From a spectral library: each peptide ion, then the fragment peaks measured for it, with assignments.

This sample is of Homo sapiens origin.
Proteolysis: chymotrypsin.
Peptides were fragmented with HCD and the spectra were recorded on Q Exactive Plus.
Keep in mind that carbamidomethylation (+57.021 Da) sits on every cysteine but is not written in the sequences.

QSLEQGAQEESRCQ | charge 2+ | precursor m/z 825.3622
> 101.071 13 "a1",
> 102.055 9 "Imm-E",
> 118.273 5,
> 129.102 10,
> 147.076 10 "y1",
> 171.077 5,
> 178.053 11,
> 188.103 6 "a2",
> 198.087 13 "b2-18",
> 210.025 16,
> 211.009 4,
> 216.098 21 "b2",
> 240.098 9 "internal EQ-18",
> 243.133 15 "internal LE",
> 257.125 4 "internal QGA",
> 258.108 12 "internal EQ",
> 266.149 9,
> 284.160 4,
> 294.144 10,
> 307.105 12 "y2",
> 311.171 19 "b3-18",
> 312.154 14 "b3-17",
> 329.181 16 "b3",
> 368.157 5,
> 371.193 5 "internal LEQ",
> 440.213 17 "b4-18",
> 441.198 13 "b4-17",
> 458.224 16 "b4",
> 463.206 14 "y3",
> 493.759 5,
> 550.239 37 "y4",
> 568.270 8 "b5-18",
> 569.260 7 "b5-17",
> 586.284 5 "b5",
> 587.748 8 "y10-18^2",
> 596.754 5 "y10^2",
> 600.293 12,
> 600.794 16,
> 626.277 21 "b6-17",
> 661.271 5 "y11^2",
> 679.282 34 "y5",
> 790.307 6 "y6-18",
> 799.346 5,
> 803.390 6,
> 806.906 22,
> 807.854 20,
> 808.326 49 "y6",
> 816.359 100 "p-18^2",
> 817.377 10,
> 829.403 4,
> 918.374 8 "y7-18",
> 919.358 12 "y7-17",
> 936.382 40 "y7",
> 953.429 5 "b9-18",
> 1007.419 27 "y8",
> 1046.422 4 "y9-18",
> 1047.413 10 "y9-17",
> 1064.441 90 "y9",
> 1174.494 5 "y10-18",
> 1175.469 20 "y10-17",
> 1192.501 42 "y10",
> 1321.542 28 "y11",
> 1434.626 13 "y12",
> 1521.631 5
Reliability: 99%

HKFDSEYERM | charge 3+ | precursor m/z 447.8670
> 102.055 31 "Imm-E",
> 110.071 47 "Imm-H",
> 120.081 23 "Imm-F",
> 129.066 8,
> 129.102 44,
> 136.075 99 "Imm-Y",
> 165.054 11,
> 182.081 30,
> 210.025 9,
> 217.080 7 "internal SE",
> 239.102 11,
> 241.629 17,
> 247.107 6,
> 264.631 18 "b4^2",
> 266.160 12 "b2",
> 286.150 6 "internal ER",
> 289.131 7 "y2-17",
> 294.149 9,
> 299.141 14 "b5-18^2",
> 299.638 8 "y4^2",
> 304.160 8,
> 306.158 19 "y2",
> 306.641 7,
> 308.147 6 "b5^2",
> 327.177 7,
> 327.678 7,
> 349.665 11,
> 354.657 6,
> 356.675 6,
> 357.177 9,
> 358.671 11,
> 363.664 8 "b6-18^2",
> 365.680 22,
> 366.181 28,
> 372.668 6 "b6^2",
> 394.207 7,
> 395.219 6 "b3-18",
> 398.182 8,
> 404.189 13,
> 413.230 7 "b3",
> 417.189 9 "y3-18",
> 424.212 11,
> 424.710 24,
> 435.201 51 "y3",
> 436.199 8,
> 438.705 21,
> 439.199 8,
> 441.862 11 "p-18^3",
> 442.558 9,
> 467.222 14,
> 510.247 7 "b4-18",
> 524.247 13,
> 528.255 14 "b4",
> 598.264 100 "y4",
> 709.295 15 "y5-18",
> 712.342 6,
> 713.342 11,
> 727.305 15 "y5",
> 730.351 14,
> 731.355 18,
> 744.325 6 "b6",
> 747.381 8,
> 748.392 9,
> 814.340 13 "y6"
Reliability: 99%

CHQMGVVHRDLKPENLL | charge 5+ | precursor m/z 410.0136
> 104.053 19 "Imm-M",
> 110.071 25 "Imm-H",
> 115.086 12,
> 120.081 25,
> 129.102 25,
> 132.102 100 "y1",
> 133.043 13 "a1",
> 166.086 10,
> 199.108 14 "internal PE-28",
> 210.025 9,
> 226.118 9,
> 227.102 31 "internal PE",
> 241.102 28,
> 253.075 10,
> 269.614 12,
> 281.070 24,
> 298.096 88 "b2",
> 307.612 15 "b5^2",
> 341.145 28 "internal PEN",
> 407.191 19,
> 407.516 8 "b10^3",
> 426.155 68 "b3",
> 442.460 8,
> 442.960 11,
> 445.214 11 "b11^3",
> 459.721 9,
> 463.731 14,
> 463.981 15,
> 468.236 27,
> 468.487 24,
> 472.489 10,
> 472.744 11,
> 482.181 11,
> 529.789 20,
> 536.778 14,
> 538.302 17,
> 547.938 9,
> 548.262 9,
> 563.272 11 "b14^3",
> 579.326 24,
> 579.821 16,
> 585.962 9,
> 586.289 11,
> 587.839 37,
> 589.944 16,
> 590.270 16,
> 593.321 11,
> 595.615 45,
> 597.189 13 "b5-17",
> 601.289 14 "b15^3",
> 602.269 9,
> 610.773 20 "b10^2",
> 614.218 58 "b5",
> 623.833 8,
> 637.367 8,
> 653.318 9,
> 657.366 11,
> 665.882 15,
> 667.313 23 "b11^2",
> 713.281 29 "b6",
> 731.362 9 "b12^2",
> 736.355 13,
> 744.375 10,
> 844.900 8
Reliability: 99%

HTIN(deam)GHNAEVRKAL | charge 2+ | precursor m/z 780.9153
> 110.071 43 "Imm-H",
> 121.624 3,
> 129.102 5,
> 156.077 19,
> 166.097 3,
> 195.087 11 "internal GH",
> 211.118 5 "a2",
> 221.103 4 "b2-18",
> 239.113 63 "b2",
> 255.144 6,
> 290.161 11,
> 308.171 9,
> 316.176 6,
> 331.233 4 "y3",
> 334.187 7 "b3-18",
> 352.197 13 "b3",
> 449.213 13 "b4-18",
> 451.266 4,
> 456.195 3,
> 467.224 32 "b4",
> 475.203 5,
> 487.335 5 "y4",
> 494.213 3,
> 524.248 3 "b5",
> 547.806 6 "y10^2",
> 585.326 4,
> 586.404 17 "y5",
> 605.321 12 "y11^2",
> 655.277 4,
> 661.862 15 "y12^2",
> 679.849 5 "b12^2",
> 683.787 3,
> 703.390 3,
> 703.885 4,
> 706.378 10,
> 706.859 5 "b13-17^2",
> 712.390 20 "y13^2",
> 715.351 8,
> 715.870 7,
> 717.379 4,
> 724.374 7,
> 740.807 24,
> 749.896 6,
> 762.908 12,
> 763.405 13,
> 771.909 100 "p-18^2",
> 772.900 6,
> 776.330 5,
> 786.481 6 "y7",
> 804.839 17,
> 807.436 4,
> 840.356 4,
> 900.524 9 "y8",
> 975.423 5 "b9",
> 1037.588 7 "y9",
> 1074.498 4 "b10",
> 1094.604 50 "y10",
> 1169.638 4,
> 1191.631 3 "y11-18",
> 1192.612 4 "y11-17",
> 1209.632 45 "y11",
> 1322.717 32 "y12",
> 1423.766 8 "y13",
> 1433.758 3
Reliability: 99%

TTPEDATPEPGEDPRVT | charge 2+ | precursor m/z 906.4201
> 121.837 5,
> 121.948 2,
> 130.086 4,
> 157.097 2,
> 175.107 6 "a2",
> 199.107 5 "internal TP",
> 203.102 5 "b2",
> 210.025 2,
> 227.102 14 "internal PE",
> 254.161 1 "internal PR",
> 282.144 1 "b3-18",
> 288.118 1 "internal DAT",
> 328.150 1 "internal TPE",
> 342.129 23 "internal PED",
> 353.229 2 "internal PRV",
> 385.172 2 "internal DATP",
> 399.150 5 "internal PGED",
> 410.287 1,
> 413.166 12 "internal PEDA",
> 430.193 1,
> 443.175 2 "internal TPED",
> 469.193 1,
> 472.213 1,
> 472.287 100 "y4",
> 486.219 4,
> 496.203 16 "internal PGEDP",
> 514.213 20 "internal PEDAT",
> 526.213 2 "b5-18",
> 548.766 2 "y10^2",
> 553.222 1,
> 579.239 4,
> 587.320 2,
> 597.250 6 "b6-18",
> 599.288 1 "y11^2",
> 615.261 3 "b6",
> 625.246 7 "internal PEPGED",
> 636.261 1,
> 654.271 3,
> 662.275 2,
> 680.287 9,
> 698.297 8 "b7-18",
> 716.306 4 "b7",
> 722.297 3,
> 726.293 2,
> 740.308 5,
> 789.850 2,
> 790.349 2,
> 796.363 7 "y15-18^2",
> 805.369 22 "y15^2",
> 870.429 29 "y8",
> 875.400 2,
> 924.389 2 "b9-18",
> 942.403 1 "b9",
> 977.467 1,
> 999.469 2 "y9",
> 1078.519 1 "y10-18",
> 1096.524 75 "y10",
> 1120.442 3,
> 1138.449 11,
> 1197.572 13 "y11",
> 1268.610 6 "y12",
> 1383.638 6 "y13",
> 1512.672 1 "y14",
> 1609.735 5 "y15"
Reliability: 99%

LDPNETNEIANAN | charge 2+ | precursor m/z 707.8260
> 102.055 22 "Imm-E",
> 110.072 18,
> 120.081 31,
> 129.102 91,
> 132.102 13,
> 133.061 100 "y1",
> 136.076 14,
> 158.092 18,
> 186.087 88 "y2-18",
> 187.071 34 "y2-17",
> 201.124 17 "a2",
> 204.098 66 "y2",
> 210.025 30,
> 212.103 49,
> 215.139 24,
> 229.116 29 "b2",
> 239.113 16,
> 240.134 15,
> 243.110 21,
> 244.092 18,
> 257.124 33 "internal ANA",
> 263.142 12,
> 279.134 12,
> 283.139 12,
> 299.171 14 "internal IAN",
> 301.115 19 "y3-17",
> 314.145 29,
> 318.140 16 "y3",
> 341.145 46 "internal PNE",
> 345.139 17 "internal NET",
> 355.125 16,
> 372.152 22 "y4-17",
> 387.199 17,
> 389.178 16 "y4",
> 414.198 13,
> 427.229 14,
> 442.193 21 "internal PNET",
> 456.170 13 "internal DPNE",
> 485.234 13 "y5-17",
> 527.742 34,
> 556.236 16 "internal PNETN",
> 569.256 25 "b5",
> 585.255 13,
> 619.297 18,
> 624.286 32,
> 633.290 50,
> 668.253 17,
> 676.335 15,
> 681.377 14,
> 685.276 37 "internal PNETNE",
> 690.886 12,
> 773.388 49,
> 774.379 15,
> 781.332 13,
> 798.360 23,
> 802.941 12,
> 887.418 19,
> 895.356 15,
> 896.362 16 "b8-17",
> 913.391 39 "b8",
> 1024.393 38,
> 1026.466 13 "b9",
> 1152.495 25,
> 1153.481 13
Reliability: 99%